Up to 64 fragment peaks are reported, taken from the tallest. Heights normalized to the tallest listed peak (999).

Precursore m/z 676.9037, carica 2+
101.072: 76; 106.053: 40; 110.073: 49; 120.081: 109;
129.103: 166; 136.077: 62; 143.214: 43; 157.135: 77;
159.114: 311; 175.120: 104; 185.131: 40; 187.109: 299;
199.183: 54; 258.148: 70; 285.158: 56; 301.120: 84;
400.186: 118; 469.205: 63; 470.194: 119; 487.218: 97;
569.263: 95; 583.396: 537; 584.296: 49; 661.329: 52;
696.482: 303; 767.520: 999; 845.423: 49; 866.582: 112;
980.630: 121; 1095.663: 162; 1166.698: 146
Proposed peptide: SVADNVALPLVVR
Confidence: 0.99
Elemental formula: C60H105N17O18 | Theoretical neutral mass: 1351.7823 Da | Error: +7.8 ppm | Share of listed intensity explained: 82% | Order not shown by the fragments: S1-V2, P9-V12
Peaks accounted for:
y1: 175.120
y5: 583.396
y6: 696.482
y7: 767.520
y8: 866.582
y9: 980.630
y10: 1095.663
y11: 1166.698
b2: 187.109
b3: 258.148
b5: 487.218
b5-H2O: 469.205
b5-NH3: 470.194
b6-NH3: 569.263
a2: 159.114
int. AL-CO: 157.135
int. AL: 185.131
int. NVA: 285.158
int. VADN: 400.186

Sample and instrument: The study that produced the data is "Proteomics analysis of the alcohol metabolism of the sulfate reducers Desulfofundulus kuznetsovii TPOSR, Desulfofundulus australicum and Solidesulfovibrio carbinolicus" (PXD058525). The sample: material: cells; genotype: wild type; treatment: electron donor: ethanol; dose: 20 mM; medium: sulfate basal medium with cobalt and vitamin B12; time: mid-exponential phase. Proteolytic enzyme: trypsin. The spectra come from Orbitrap Exploris 480, and fragmentation was by HCD.